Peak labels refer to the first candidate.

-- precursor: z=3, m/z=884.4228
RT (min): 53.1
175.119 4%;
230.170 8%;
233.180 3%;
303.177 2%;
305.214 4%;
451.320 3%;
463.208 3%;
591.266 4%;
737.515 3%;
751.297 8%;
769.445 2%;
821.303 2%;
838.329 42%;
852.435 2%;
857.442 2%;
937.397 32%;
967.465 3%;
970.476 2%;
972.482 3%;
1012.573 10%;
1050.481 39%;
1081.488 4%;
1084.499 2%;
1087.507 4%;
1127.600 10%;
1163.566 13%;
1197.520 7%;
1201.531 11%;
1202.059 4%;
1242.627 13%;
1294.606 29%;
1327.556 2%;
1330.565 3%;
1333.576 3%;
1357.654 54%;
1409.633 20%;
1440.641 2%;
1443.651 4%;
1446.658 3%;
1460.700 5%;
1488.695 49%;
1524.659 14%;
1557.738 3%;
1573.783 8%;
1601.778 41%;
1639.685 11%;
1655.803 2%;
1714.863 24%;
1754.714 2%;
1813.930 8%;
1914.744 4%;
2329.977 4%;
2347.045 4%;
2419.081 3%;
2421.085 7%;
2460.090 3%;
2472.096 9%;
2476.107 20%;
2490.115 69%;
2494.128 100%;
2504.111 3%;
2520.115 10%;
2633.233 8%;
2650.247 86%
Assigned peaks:
175.119  y1
303.177  y3
463.208  y4
591.266  y5
751.297  y6
838.329  y7
937.397  y8
1050.481  y9
1163.566  y10
1294.606  y11
1409.633  y12
1524.659  y13
1639.685  y14
1754.714  y15
1914.744  y16
737.515  b1
1012.573  b3
1127.600  b4
1242.627  b5
1357.654  b6
1488.695  b7
1601.778  b8
1714.863  b9
1813.930  b10
821.303  y7-17
1202.059  b15-17^2
1460.700  a7
1573.783  a8
305.214  cleaved tag
Putative peptide: (tmtpro)-K(tmtpro)C(cam)DDDDMILVSC(cam)QC(cam)AGR (confidence 99%)
Modified residues: a TMTpro tag on the N-terminus, a TMTpro tag on K1, carbamidomethylation on C2, carbamidomethylation on C12 and carbamidomethylation on C14
Calculated mass: 2650.2469 Da
Mass error: -0.1 ppm
Intensity explained: 53%
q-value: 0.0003
Protein's organism: Rattus norvegicus
Observed mass: 2650.247 Da
Order not shown by the fragments: A15-G16

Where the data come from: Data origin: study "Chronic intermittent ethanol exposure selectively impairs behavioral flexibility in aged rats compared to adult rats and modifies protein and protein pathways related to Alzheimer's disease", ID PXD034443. Species: Rattus norvegicus. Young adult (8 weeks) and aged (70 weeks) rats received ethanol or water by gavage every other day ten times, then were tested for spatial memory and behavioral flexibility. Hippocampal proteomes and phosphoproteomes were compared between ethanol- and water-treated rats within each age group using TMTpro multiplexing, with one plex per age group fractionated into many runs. Sample conditions: material: hippocampus; time: young adult (8 weeks old at start); tmt mix: ethanol gavage and water gavage rats; fraction: 20. For digestion, trypsin was used. MS instrument: Q Exactive HF.